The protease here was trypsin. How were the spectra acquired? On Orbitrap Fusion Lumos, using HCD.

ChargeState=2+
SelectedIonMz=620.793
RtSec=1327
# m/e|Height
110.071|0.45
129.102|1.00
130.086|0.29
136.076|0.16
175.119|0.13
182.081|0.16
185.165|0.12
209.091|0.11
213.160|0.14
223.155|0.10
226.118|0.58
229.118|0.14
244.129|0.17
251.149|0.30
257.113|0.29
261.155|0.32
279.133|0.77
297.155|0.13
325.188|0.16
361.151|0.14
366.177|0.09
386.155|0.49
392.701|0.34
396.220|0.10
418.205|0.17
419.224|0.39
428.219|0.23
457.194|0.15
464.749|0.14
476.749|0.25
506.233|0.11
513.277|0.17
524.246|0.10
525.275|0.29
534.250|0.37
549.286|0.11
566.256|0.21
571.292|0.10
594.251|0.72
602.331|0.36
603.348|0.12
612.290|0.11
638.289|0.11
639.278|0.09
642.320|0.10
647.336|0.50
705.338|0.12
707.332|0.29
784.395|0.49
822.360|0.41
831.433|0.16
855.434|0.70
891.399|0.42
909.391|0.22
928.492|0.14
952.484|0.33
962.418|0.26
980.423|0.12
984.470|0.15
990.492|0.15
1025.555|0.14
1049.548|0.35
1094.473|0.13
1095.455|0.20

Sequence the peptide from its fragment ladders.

Neutral precursor mass: 1239.571 Da, from m/z 620.793 at charge 2+.

y fragments, read from the C-terminus, starting with one water and one proton (19.018):
y2 261.155: +242.137 = a gap consistent with E + L/I, or K + N
y4 419.224: +158.069 = a gap consistent with A + S, or G + T
y5 534.250: +115.026 = D
y6 647.336: +113.086 = L/I
y7 784.395: +137.059 = H
y8 855.434: +71.039 = A
y9 984.470: +129.036 = E
Final y -> MH+: 256.11 = maybe Q + Q

The b series goes from the N-terminus, and its starting value is a proton (1.007):
b2 257.113: +256.106 = maybe Q + Q
b3 386.155: +129.042 = E
b4 457.194: +71.039 = A
b5 594.251: +137.057 = H
b6 707.332: +113.081 = L/I
b7 822.360: +115.028 = D
b8 909.391: +87.031 = S
b9 980.423: +71.032 = A
b10 1094.473: +114.050 = N
Going from the last b ion to the whole peptide (MH+ minus water): 128.10 = K

So far the sequence reads [256.106 Da]EAHLDSANK, with masses in place of the unread parts. Read L as L or I.

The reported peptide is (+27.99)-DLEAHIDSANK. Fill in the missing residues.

- (+27.99)-DL: calculated 256.106, observed 256.106
Whole peptide: calculated 1239.573 Da, measured 1239.571.

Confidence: 0.85
Peak labels: 261.155: y(2) | 419.224: y(4) | 534.250: y(5) | 647.336: y(6) | 784.395: y(7) | 392.701: y(7)²⁺ | 855.434: y(8) | 428.219: y(8)²⁺ | 984.470: y(9) | 549.286: y(10)²⁺ | 257.113: b(2) | 386.155: b(3) | 457.194: b(4) | 594.251: b(5) | 707.332: b(6) | 822.360: b(7) | 909.391: b(8) | 980.423: b(9) | 1094.473: b(10) | 129.102: y(1)-H2O | 130.086: y(1)-NH3 | 244.129: y(2)-NH3 | 962.418: b(9)-H2O | 229.118: a(2) | 566.256: a(5) | 223.155: internal HI-CO | 251.149: internal HI | 366.177: internal HID | 110.071: immonium H